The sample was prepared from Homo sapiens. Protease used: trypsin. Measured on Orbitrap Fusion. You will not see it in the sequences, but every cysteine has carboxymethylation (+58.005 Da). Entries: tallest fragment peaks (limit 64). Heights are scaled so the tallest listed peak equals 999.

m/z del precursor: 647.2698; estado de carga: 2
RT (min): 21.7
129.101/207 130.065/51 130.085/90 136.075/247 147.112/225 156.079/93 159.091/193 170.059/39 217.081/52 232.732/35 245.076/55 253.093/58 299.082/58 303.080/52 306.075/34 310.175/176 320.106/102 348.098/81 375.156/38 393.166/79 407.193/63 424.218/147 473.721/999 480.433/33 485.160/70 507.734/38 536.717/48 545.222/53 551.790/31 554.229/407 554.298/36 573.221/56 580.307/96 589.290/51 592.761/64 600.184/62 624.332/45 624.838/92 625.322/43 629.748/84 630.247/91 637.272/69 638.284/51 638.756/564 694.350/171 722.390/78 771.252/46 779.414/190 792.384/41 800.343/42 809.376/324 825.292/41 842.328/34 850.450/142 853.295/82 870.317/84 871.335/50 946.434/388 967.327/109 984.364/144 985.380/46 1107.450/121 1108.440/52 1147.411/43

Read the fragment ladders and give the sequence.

The precursor ion (m/z 647.2698, charge 2+) has a neutral mass of 1292.525 Da.

For the y series, read from the C-terminus and start from water plus a proton (19.018):
y1 147.112: +128.094 = K
y2 310.175: +163.063 = Y
y3 424.218: +114.043 = N
y 580.307: +156.089 = a mass that would fit R, or G + V
y 694.350: +114.043 = N
y 809.376: +115.026 = D
y 946.434: +137.058 = H
y 1107.450: +161.016 = C(+58.01)
From the last y ion up to MH+: 186.08 = W

Here is the b series, read from the N-terminus and starting from a proton (1.007):
b2 348.098: +347.091 = a mass that would fit C(+58.01) + W
b3 485.160: +137.062 = H
b4 600.184: +115.024 = D
b6 771.252: +171.068 = a mass that would fit G + N
b7 870.317: +99.065 = V
b8 984.364: +114.047 = N
b9 1147.411: +163.047 = Y
The whole peptide (MH+ - H2O) lies 128.11 above the last b ion, matching K

Between the cleavages of b 771.252 and y 580.307, by the precursor mass: 57.02 = G

It matches WCHDNGVNYK, which is 1292.524 Da by calculation.

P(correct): 0.99
Annotated peaks:
129.101	y1-H2O
130.085	y1-NH3
136.075	Imm-Y
147.112	y1
159.091	Imm-W
253.093	HD internal
299.082	CH internal
310.175	y2
320.106	a2
348.098	b2
407.193	y3-NH3
424.218	y3
473.721	y8^2+
485.160	b3
545.222	y9-H2O^2+
554.229	y9^2+
580.307	y5
600.184	b4
638.756	precursor-NH3^2+
694.350	y6
771.252	b6
809.376	y7
853.295	b7-NH3
870.317	b7
946.434	y8
967.327	b8-NH3
984.364	b8
1107.450	y9
1147.411	b9